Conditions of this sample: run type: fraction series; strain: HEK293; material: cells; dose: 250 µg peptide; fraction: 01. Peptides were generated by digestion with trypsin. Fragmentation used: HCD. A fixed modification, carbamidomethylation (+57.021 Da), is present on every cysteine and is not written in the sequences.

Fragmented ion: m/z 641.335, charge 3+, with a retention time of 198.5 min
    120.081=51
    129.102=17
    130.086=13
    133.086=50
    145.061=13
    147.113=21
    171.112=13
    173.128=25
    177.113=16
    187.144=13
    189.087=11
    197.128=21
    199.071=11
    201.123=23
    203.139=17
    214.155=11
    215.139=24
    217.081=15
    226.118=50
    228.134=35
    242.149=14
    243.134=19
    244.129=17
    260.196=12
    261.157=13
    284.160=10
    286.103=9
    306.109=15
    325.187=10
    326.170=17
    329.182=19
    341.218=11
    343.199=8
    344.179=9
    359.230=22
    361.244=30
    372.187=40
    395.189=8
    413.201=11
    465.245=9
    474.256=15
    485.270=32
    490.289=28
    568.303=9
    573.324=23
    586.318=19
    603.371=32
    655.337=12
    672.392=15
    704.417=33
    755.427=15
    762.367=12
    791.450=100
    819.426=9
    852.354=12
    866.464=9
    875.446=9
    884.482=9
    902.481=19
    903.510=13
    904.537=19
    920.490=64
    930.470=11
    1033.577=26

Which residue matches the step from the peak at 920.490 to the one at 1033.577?
A difference of 113.087 is observed; it matches leucine or isoleucine (L/I), residue mass 113.084.

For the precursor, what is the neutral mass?
1920.983 Da = 3 × (m/z − 1.00728).

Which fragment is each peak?
129.10 (y1-H2O); 130.09 (y1-NH3); 145.06 (b1); 147.11 (y1); 187.14 (internal LT-CO); 189.09 (internal TS); 197.13 (internal LT-H2O); 199.07 (internal SE-H2O); 214.16 (internal QL-CO); 215.14 (internal LT); 217.08 (internal SE); 226.12 (b2-H2O); 228.13 (internal VQ); 242.15 (internal QL); 243.13 (internal EL); 244.13 (b2); 260.20 (y2); 325.19 (internal QLT-H2O); 326.17 (internal TLE-H2O); 341.22 (internal VQL); 343.20 (internal QLT); 344.18 (internal TLE); 361.24 (y3); 372.19 (b3); 485.27 (b4); 490.29 (y4); 568.30 (b5-H2O); 586.32 (b5); 603.37 (y5); 655.34 (b6-H2O); 704.42 (y6); 791.45 (y7); 902.48 (y8-H2O); 920.49 (y8); 1033.58 (y9)

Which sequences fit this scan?
[Carbamyl]-TVQLTSSELESTLETLK [0.99]

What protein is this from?
Leucine-rich PPR motif-containing protein, mitochondrial (LRPPRC, P42704), residues 656 to 672.